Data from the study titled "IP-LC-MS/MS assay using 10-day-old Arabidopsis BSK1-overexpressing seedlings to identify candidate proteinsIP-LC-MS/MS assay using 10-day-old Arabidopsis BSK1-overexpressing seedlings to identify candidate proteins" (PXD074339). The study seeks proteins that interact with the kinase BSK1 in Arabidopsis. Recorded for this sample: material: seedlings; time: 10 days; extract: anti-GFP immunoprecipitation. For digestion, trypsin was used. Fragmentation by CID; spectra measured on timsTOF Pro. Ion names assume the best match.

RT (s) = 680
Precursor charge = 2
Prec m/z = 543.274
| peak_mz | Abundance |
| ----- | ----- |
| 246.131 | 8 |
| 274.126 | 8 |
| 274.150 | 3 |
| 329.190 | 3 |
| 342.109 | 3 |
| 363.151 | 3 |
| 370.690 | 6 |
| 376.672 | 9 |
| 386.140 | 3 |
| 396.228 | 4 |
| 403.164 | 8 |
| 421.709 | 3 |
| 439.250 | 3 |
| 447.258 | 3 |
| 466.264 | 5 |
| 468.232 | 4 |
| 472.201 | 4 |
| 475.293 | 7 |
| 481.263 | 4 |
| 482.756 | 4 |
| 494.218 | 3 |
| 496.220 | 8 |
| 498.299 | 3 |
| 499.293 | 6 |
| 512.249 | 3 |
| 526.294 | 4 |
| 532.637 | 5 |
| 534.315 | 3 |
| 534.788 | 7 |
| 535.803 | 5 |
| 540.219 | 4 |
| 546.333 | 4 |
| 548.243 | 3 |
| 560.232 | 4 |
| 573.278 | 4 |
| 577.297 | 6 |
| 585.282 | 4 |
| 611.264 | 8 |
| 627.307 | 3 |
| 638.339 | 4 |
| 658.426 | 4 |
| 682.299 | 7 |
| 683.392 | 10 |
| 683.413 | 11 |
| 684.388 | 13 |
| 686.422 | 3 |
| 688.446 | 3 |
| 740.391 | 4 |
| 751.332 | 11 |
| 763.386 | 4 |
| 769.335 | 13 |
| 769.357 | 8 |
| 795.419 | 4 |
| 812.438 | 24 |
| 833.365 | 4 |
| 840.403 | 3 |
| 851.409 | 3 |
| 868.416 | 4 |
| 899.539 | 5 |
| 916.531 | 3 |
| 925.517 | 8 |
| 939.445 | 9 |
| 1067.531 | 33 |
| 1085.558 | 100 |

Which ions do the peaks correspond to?
475.29 [y5], 546.33 [y6], 683.39 [y7], 812.44 [y8], 925.52 [y9], 274.13 [b2], 403.16 [b3], 540.22 [b4], 611.26 [b5], 682.30 [b6], 769.34 [b7], 868.42 [b8], 939.45 [b9], 795.42 [y8-NH3], 751.33 [b7-H2O], 246.13 [a2], 1085.56 [precursor]

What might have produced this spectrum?
- C(+57.02)LEHAASVAK, 99%

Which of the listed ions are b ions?
b2, b3, b4, b5, b6, b7, b8 and b9.

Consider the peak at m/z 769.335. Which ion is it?
Ion: b7. m/z: 769.335. Corresponds to the first 7 residues (CLEHAAS), charge 1+.